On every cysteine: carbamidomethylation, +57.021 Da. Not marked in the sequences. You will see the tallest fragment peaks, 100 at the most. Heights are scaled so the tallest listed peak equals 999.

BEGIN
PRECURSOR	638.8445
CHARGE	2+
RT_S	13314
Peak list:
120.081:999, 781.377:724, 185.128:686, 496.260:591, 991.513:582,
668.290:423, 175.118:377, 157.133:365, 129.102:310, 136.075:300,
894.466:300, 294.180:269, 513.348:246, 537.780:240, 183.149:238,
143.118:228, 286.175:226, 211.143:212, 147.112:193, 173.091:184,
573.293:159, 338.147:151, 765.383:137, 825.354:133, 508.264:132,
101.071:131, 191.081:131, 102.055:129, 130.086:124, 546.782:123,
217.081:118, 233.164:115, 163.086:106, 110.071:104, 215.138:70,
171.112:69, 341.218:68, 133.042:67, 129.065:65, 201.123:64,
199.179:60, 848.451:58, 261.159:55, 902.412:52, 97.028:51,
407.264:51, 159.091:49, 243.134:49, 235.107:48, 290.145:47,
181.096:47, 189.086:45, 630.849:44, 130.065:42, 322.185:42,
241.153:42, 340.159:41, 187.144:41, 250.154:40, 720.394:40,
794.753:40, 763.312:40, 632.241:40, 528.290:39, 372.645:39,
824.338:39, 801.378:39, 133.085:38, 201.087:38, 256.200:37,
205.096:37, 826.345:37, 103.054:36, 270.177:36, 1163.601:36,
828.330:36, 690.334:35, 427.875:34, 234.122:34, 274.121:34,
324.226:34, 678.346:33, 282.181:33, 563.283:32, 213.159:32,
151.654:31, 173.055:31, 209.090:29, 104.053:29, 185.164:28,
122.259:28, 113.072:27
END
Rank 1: IATPLLCWFR
How sure: 99%
PTMs: only the fixed ones | Share of listed intensity explained: 57% | Cleavages seen: 9 of 9 | Protein match: Lipid droplet-associated hydrolase (LDAH, Q9H6V9) | Species: Homo sapiens | Measured neutral mass: 1275.674 Da
Peak assignments: immonium F (120.081), immonium C(cam) (133.042), a2 (157.133), immonium W (159.091), AT internal (173.091), y1 (175.118), PL-CO internal (183.149), b2 (185.128), PL internal (211.143), LC internal (274.121), b3 (286.175), y2 (322.185), PLL internal (324.226), y7++ (496.260), y3 (508.264), y8-H2O++ (537.780), y8++ (546.782), y9-H2O++ (573.293), y4 (668.290), y5 (781.377), y6 (894.466), y7 (991.513), y9 (1163.601)

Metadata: The origin of the sample is Homo sapiens. Experimental condition: material: glioblastoma cell line cells. Fragmentation = HCD.